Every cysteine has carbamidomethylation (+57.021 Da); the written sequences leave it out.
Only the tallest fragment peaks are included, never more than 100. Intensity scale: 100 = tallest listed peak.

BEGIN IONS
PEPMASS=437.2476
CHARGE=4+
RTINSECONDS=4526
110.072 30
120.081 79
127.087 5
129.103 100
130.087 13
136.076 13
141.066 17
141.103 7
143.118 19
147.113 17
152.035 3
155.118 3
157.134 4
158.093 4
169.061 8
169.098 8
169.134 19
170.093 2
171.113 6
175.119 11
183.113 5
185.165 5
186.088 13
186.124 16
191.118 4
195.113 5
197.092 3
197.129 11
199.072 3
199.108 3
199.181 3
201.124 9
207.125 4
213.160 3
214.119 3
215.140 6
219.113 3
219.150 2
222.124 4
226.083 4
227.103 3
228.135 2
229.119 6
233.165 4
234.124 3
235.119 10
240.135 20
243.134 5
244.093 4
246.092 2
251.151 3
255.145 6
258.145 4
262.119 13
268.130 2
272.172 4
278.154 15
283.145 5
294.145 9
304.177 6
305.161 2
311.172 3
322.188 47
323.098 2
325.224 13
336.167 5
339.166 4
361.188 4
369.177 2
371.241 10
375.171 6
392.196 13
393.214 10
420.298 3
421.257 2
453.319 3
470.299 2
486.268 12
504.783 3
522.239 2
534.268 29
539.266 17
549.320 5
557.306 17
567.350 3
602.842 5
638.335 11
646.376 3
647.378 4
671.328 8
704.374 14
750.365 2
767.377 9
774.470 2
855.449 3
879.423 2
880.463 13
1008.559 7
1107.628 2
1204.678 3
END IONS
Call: ANVEKPVKLEVFNMK (very high)
Chemical formula: C79H132N20O22S | Share of listed intensity explained: 41% | Cleavages seen: 11 of 14 | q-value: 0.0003 | Organism: Mus musculus | Observed mass: 1744.961 Da
Ion assignments: y1 (147.113), y2 (278.154), y3 (392.196), y4 (539.266), y5 (638.335), y6 (767.377), y7 (880.463), y8 (1008.559), y8^2+ (504.783), y9 (1107.628), y10 (1204.678), y10^2+ (602.842), b2 (186.088), y1-18 (129.103), y1-17 (130.087), y3-17 (375.171), y4-17 (522.239), b2-17 (169.061), b3-17 (268.130), b6-18^2+ (311.172), a2 (158.093), KPV internal (325.224), VFN internal (361.188), KPVK internal (453.319), VKLE internal (470.299), PVKLE internal (567.350), immonium F (120.081)

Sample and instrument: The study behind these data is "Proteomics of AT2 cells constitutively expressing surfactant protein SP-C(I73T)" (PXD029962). Source species: Mus musculus. Sample conditions: strain: C57BL/6J; material: isolated lung alveolar type 2 cells; genotype: Sftpc I73T knock-in (I73T/CreERT). The digesting enzyme was trypsin. Fragmentation was carried out by HCD, with Q Exactive HF as the instrument.